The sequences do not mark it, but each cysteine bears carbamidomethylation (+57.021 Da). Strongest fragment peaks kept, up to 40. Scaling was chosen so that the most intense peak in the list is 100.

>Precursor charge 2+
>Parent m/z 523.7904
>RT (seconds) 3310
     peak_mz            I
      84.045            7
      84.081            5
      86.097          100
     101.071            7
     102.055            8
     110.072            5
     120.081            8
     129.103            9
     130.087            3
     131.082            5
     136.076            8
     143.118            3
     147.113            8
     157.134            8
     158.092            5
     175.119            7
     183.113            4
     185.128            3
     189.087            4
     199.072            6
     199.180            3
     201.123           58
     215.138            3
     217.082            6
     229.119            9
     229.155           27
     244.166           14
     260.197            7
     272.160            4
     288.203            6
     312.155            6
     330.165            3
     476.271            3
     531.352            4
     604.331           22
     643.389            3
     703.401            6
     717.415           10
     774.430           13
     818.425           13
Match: ESLLGASELK
Estimated confidence: very high
Modifications: none; Molecular formula: C45H79N11O17; Precursor mass error: +0.7 ppm; Bonds covered: 6 of 9; Source protein: Uncharacterized protein (GL50803_0010608, A8BP52); Location: 556-565; Species: Giardia intestinalis; Measured neutral mass: 1045.566 Da; Order not fixed by the main ion series: E1-S2, G5-A6, S7-E8
Fragment assignments:
* 84.045 = imm E-H2O
* 84.081 = imm K-NH3
* 86.097 = imm L/I
* 102.055 = a1
* 129.103 = y1-H2O
* 130.087 = y1-NH3
* 147.113 = y1
* 183.113 = int SL-H2O
* 189.087 = a2
* 199.072 = b2-H2O
* 201.123 = int SL
* 217.082 = b2
* 260.197 = y2
* 312.155 = b3-H2O
* 330.165 = b3
* 476.271 = y4
* 604.331 = y6
* 717.415 = y7

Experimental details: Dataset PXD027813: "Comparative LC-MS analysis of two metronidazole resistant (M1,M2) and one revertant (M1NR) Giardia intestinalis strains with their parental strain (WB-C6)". The sample was sourced from Giardia lamblia ATCC 50803. The digesting enzyme was trypsin. Instrument: Q Exactive Plus, HCD.